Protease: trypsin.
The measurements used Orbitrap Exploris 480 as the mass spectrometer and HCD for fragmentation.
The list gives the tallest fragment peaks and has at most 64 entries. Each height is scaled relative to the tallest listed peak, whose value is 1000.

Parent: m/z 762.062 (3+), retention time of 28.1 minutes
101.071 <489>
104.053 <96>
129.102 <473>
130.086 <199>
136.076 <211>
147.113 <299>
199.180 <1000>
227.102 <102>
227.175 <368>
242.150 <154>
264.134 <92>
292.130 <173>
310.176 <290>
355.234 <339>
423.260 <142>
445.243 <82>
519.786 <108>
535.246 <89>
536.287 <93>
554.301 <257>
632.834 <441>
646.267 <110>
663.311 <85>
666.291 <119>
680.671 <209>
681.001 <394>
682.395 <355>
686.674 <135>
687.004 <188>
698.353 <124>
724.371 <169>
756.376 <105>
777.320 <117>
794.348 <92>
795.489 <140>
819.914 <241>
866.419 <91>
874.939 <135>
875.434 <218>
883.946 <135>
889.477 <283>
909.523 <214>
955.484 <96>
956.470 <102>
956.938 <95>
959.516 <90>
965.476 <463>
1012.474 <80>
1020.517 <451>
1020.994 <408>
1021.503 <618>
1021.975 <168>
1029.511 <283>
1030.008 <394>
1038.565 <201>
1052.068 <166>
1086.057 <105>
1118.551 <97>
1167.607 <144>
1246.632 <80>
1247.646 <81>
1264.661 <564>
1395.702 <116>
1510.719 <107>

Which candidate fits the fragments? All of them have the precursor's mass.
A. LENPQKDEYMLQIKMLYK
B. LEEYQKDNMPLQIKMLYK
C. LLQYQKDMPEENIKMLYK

Choice C (LLQYQKDMPEENIKMLYK). Matching the b and y ions to the spectrum gives 7 for A, 9 for B and 24 for C.

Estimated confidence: 0.99
Annotation:
mz,ion
101.07,imm. Q
104.05,imm. M
129.10,y1-18
130.09,y1-17
136.08,imm. Y
147.11,y1
199.18,a2
227.10,int PE
227.18,b2
242.15,int LQ
264.13,int QY-28
292.13,int QY
310.18,y2
355.23,b3
423.26,y3
445.24,b7^2
519.79,y8^2
536.29,y4-18
554.30,y4
632.83,y10^2
682.40,y5
686.67,y16^3
687.00,y16^3 M+1
698.35,y11^2
724.37,y17^3
819.91,y13^2
874.94,y14-18^2
875.43,y14-17^2
883.95,y14^2
889.48,b7
909.52,y7
956.47,y15-18^2
965.48,y15^2
1020.52,b8
1020.99,y16-17^2
1021.50,y16-17^2 M+1
1029.51,y16^2
1030.01,y16^2 M+1
1038.57,y8
1086.06,y17^2
1167.61,y9
1264.66,y10
1395.70,y11
1510.72,y12